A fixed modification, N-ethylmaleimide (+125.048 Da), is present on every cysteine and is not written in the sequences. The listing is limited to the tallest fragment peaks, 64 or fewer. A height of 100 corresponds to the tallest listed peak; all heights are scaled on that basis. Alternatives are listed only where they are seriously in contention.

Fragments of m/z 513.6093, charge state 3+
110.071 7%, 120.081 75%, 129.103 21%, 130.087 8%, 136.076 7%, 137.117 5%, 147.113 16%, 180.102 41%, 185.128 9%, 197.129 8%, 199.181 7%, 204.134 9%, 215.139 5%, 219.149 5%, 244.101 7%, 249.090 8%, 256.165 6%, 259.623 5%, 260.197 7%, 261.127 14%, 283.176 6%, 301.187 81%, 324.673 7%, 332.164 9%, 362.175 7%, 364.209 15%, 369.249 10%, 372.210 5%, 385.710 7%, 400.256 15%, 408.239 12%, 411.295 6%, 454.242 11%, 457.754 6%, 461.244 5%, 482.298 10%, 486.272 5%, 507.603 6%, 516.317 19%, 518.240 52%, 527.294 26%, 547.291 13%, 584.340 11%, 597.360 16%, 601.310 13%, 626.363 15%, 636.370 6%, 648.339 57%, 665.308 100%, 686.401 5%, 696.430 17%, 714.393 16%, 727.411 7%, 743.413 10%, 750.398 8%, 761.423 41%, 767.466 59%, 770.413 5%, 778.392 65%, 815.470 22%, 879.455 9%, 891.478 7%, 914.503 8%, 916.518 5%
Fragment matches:
147.11  y1
204.13  y2
301.19  y3
400.26  y4
547.29  y5
648.34  y6
324.67  y6++
761.42  y7
518.24  b4
259.62  b4++
665.31  b5
778.39  b6
891.48  b7
129.10  y1-H2O
130.09  y1-NH3
283.18  y3-H2O
584.34  y6-CH4SO
743.41  y7-H2O
372.21  y7-H2O++
454.24  b4-CH4SO
601.31  b5-CH4SO
714.39  b6-CH4SO
750.40  a6
507.60  precursor-H2O+++
197.13  internal VP
215.14  internal LT
249.09  internal TM[Oxidation]
362.18  internal LTM[Oxidation]
461.24  internal LTM[Oxidation]V
120.08  F immonium
Ranking: {"RM[Oxidation]VDFLLTM[Oxidation]VPGK": "99%"}
Elemental formula: C68H115N17O19S2 | Explained intensity: 62% | Bond coverage: 9 of 12 | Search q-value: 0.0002 | Species: Drosophila melanogaster | Residues whose order the peaks leave open: R1-D4

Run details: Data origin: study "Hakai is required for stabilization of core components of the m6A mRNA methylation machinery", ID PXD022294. Organism(s): Drosophila melanogaster. Proteolysis: trypsin. MS2 spectra: HCD, acquired on Q Exactive Plus.